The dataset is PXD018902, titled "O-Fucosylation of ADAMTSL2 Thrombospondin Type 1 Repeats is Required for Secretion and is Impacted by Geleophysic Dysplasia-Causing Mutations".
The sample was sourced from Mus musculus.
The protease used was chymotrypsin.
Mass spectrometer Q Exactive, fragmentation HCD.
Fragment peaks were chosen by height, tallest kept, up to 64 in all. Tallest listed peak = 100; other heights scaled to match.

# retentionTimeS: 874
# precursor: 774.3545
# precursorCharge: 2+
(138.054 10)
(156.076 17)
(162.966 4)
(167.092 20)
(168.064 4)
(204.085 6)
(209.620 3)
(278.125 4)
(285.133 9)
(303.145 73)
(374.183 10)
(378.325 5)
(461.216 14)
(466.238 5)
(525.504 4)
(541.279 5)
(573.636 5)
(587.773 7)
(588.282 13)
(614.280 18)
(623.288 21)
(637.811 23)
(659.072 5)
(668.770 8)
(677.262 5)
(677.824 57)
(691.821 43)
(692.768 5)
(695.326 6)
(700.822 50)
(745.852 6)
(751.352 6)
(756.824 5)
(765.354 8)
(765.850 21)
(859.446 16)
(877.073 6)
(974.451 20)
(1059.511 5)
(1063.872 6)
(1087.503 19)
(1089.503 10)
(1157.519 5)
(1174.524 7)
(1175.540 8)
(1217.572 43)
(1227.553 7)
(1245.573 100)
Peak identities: 285.13 is y2-H2O, 303.15 is y2, 374.18 is y3, 461.22 is y4, 587.77 is b10(2+), 614.28 is b11-H2O(2+), 623.29 is b11(2+), 637.81 is y10(2+), 691.82 is b12(2+), 695.33 is y11(2+), 765.35 is precursor-H2O(2+), 765.85 is precursor-NH3(2+), 859.45 is y7, 1059.51 is a9, 1087.50 is b9, 1089.50 is y9, 1157.52 is b10-NH3, 1174.52 is b10, 1217.57 is a11, 1227.55 is b11-H2O, 1245.57 is b11
Leading candidate: SADK[Carbamidomethyl]DDREISAHF
Reliability: medium, 70%
Not ruled out: other [very low, 30%]
Observed mass: 1546.694 Da